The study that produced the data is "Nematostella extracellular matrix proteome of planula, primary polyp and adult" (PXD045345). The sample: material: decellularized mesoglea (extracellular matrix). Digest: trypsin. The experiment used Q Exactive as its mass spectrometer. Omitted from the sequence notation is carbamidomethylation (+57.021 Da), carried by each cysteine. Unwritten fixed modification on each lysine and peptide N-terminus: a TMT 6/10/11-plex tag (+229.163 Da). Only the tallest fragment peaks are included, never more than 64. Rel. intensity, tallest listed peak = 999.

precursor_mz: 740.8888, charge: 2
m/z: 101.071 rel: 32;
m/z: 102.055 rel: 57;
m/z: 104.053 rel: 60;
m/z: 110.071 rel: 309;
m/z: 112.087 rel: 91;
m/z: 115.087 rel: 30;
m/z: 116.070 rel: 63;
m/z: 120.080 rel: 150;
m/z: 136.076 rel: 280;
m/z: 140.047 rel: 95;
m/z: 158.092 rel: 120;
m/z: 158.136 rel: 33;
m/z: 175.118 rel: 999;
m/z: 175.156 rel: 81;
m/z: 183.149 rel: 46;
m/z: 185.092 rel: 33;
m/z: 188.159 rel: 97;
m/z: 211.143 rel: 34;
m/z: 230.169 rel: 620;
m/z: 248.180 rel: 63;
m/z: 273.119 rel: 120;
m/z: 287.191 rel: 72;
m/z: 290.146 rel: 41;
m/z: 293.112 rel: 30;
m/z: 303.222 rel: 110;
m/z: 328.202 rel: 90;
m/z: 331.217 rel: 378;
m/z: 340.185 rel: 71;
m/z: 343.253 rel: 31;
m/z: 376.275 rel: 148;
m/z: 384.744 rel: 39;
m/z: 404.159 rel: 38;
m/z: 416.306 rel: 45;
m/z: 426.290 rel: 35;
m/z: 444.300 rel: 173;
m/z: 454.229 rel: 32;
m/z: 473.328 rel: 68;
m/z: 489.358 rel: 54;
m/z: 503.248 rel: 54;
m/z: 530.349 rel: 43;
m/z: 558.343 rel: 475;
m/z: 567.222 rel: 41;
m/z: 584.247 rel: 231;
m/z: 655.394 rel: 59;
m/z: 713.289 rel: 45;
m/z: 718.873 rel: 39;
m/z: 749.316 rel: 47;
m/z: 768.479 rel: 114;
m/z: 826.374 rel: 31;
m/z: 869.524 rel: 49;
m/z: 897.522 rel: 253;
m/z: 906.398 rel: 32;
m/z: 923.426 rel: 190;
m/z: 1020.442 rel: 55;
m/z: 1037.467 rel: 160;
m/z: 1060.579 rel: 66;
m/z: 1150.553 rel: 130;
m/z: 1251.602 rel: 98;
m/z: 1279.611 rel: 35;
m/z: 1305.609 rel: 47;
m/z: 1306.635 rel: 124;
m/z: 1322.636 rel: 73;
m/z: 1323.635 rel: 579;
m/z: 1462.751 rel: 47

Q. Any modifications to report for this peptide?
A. The answer is no.

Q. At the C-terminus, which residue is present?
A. The residue is arginine (R).

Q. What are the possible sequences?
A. TINPLEYMDR
Confidence: 0.99

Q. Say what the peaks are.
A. {"102.055": "imm E", "104.053": "imm M", "112.087": "imm R-NH3", "136.076": "imm Y", "158.092": "y1-NH3+", "175.118": "y1+", "183.149": "int. PL-CO", "211.143": "int. PL", "230.169": "whole tag", "273.119": "y2-NH3+", "290.146": "y2+", "293.112": "int. EY", "303.222": "a1+", "331.217": "b1+", "340.185": "int. PLE", "404.159": "y3-NH3+", "416.306": "a2+", "426.290": "b2-H2O+", "444.300": "b2+", "454.229": "int. NPLE", "503.248": "int. PLEY", "530.349": "a3+", "558.343": "b3+", "567.222": "y4-NH3+", "584.247": "y4+", "655.394": "b4+", "713.289": "y5+", "749.316": "int. PLEYMD", "768.479": "b5+", "826.374": "y6+", "869.524": "a6+", "897.522": "b6+", "906.398": "y7-NH3+", "923.426": "y7+", "1020.442": "y8-NH3+", "1037.467": "y8+", "1060.579": "b7+", "1150.553": "y9+"}

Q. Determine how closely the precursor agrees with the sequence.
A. Computed m/z 740.8870, giving +2.4 ppm error.

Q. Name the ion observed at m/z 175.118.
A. That peak, m/z 175.118, is y1+: the last residue (R), charge 1+.

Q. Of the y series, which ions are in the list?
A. y1, y2, y4, y5, y6, y7, y8 and y9.

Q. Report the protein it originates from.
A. Ig-like domain-containing protein (NEMVEDRAFT_v1g246645, A7SPS4), residues 317 to 326.